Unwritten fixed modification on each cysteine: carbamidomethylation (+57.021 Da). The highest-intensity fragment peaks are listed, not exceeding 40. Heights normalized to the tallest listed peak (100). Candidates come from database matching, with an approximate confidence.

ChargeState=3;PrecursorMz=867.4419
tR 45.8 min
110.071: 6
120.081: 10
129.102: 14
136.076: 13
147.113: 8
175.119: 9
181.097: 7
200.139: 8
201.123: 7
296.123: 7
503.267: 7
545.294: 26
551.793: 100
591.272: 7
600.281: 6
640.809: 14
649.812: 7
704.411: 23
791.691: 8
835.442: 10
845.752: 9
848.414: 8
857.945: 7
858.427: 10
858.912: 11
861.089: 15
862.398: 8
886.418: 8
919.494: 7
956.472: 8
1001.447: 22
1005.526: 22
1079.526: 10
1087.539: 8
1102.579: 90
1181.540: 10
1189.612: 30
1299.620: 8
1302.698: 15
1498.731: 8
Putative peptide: ENKNDTALDPTVLSPPSLYPSVDK
Confidence in the match: 0.90
Mods: none
Formula: C114H182N28O41
Calculated mass: 2599.3017 Da
Bonds covered: 9 of 23
Precursor neutral mass: 2599.304 Da
Residues the ladder does not order: E1-L8, P10-T11, P16-Y19, P20-D23
Ion assignments: 551.79 [y10++]; 1102.58 [y10]; 1189.61 [y11]; 545.29 [y5]; 1005.53 [y9]; 1001.45 [b9]; 1302.70 [y12]; 640.81 [b12-H2O++]; 129.10 [y1-H2O]; 136.08 [immonium Y]; 858.43 [a8]; 1181.54 [b11-H2O]; 147.11 [y1]; 1498.73 [b14]; 886.42 [b8]; 857.95 [y16++]; 649.81 [b12++]; 201.12 [internal TV]; 503.27 [y9++]; 591.27 [b11-H2O++]; 600.28 [b11++]

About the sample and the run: The sample: run type: standard. Ion dissociation was performed by HCD. Sample: chemically synthesised peptides.